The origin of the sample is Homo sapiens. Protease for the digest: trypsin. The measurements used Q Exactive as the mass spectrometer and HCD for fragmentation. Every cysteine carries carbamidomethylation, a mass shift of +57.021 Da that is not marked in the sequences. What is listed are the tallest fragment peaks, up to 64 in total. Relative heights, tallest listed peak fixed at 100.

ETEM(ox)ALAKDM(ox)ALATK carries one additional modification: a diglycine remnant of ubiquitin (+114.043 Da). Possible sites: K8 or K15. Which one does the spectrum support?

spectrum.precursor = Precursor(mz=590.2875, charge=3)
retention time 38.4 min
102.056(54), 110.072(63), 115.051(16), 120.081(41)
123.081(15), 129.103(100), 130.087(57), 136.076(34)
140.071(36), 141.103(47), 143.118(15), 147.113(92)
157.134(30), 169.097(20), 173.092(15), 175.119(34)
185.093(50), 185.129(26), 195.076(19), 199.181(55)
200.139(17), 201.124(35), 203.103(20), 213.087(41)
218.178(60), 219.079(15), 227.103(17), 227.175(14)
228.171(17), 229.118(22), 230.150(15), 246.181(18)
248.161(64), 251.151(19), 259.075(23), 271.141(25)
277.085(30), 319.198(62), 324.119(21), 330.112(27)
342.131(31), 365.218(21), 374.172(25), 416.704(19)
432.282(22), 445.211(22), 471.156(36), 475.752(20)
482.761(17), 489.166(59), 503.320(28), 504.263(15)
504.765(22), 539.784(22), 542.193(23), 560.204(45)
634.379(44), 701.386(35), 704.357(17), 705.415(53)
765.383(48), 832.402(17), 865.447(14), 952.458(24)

The peptide is ETEM(ox)ALAK(gg)DM(ox)ALATK; the site is K8. Placement on K8 fits y_1+ at 147.113, y_2+ at 248.161 and y_3+ at 319.198; placement on K15 does not.

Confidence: high
Ion assignments: {"102.056": "a_1+", "129.103": "y_1-H2O+", "130.087": "y_1-NH3+", "147.113": "y_1+", "203.103": "a_2+", "213.087": "b_2-H2O+", "230.150": "y_2-H2O+", "248.161": "y_2+", "319.198": "y_3+", "342.131": "b_3-H2O+", "432.282": "y_4+", "489.166": "b_4-H2O+", "503.320": "y_5+", "504.263": "y_8++", "539.784": "y_9++", "560.204": "b_5-H2O+", "701.386": "y_7-CH4SO+", "765.383": "y_7+"}